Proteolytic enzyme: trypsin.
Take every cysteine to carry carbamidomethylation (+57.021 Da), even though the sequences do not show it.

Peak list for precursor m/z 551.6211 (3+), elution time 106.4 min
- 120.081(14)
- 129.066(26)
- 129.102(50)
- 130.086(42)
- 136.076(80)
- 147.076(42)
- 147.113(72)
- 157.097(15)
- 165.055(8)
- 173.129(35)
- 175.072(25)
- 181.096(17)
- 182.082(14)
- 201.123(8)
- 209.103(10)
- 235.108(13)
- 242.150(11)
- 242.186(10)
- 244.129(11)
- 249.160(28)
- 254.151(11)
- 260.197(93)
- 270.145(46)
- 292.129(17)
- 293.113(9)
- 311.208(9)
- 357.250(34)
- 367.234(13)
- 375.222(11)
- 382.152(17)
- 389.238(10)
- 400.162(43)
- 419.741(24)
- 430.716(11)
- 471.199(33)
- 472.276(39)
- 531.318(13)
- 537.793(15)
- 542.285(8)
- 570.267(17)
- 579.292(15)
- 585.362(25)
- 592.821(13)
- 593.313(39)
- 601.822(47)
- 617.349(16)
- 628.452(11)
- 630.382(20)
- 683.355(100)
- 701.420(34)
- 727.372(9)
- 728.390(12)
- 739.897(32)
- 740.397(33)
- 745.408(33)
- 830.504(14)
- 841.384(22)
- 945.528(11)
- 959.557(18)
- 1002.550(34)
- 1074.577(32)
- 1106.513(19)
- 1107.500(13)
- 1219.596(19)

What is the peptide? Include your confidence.
SSLYQDESDRVLIK [firm]

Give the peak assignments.
y1 at 147.113, y2 at 260.197, y5 at 628.452, y7 at 830.504, y8 at 959.557, y9 at 1074.577, y9 2+ at 537.793, y10 2+ at 601.822, y11 2+ at 683.355, y12 2+ at 739.897, b2 at 175.072, y1-H2O at 129.102, y1-NH3 at 130.086, y2-H2O at 242.186, y10-H2O 2+ at 592.821, y10-NH3 2+ at 593.313, b3-H2O at 270.145, a2 at 147.076, internal-SL-CO at 173.129, internal-SL at 201.123, internal-YQ at 292.129, immonium Y at 136.076, y12 2+ isotope at 740.397
Apparently also in the isolation window: DFHAVGVDLK (2+, m/z 550.79): y3 at 375.222, b3 at 400.162, b4 at 471.199, y5 at 531.318, b5 at 570.267, y6 at 630.382, y7 at 701.420, b8 at 841.384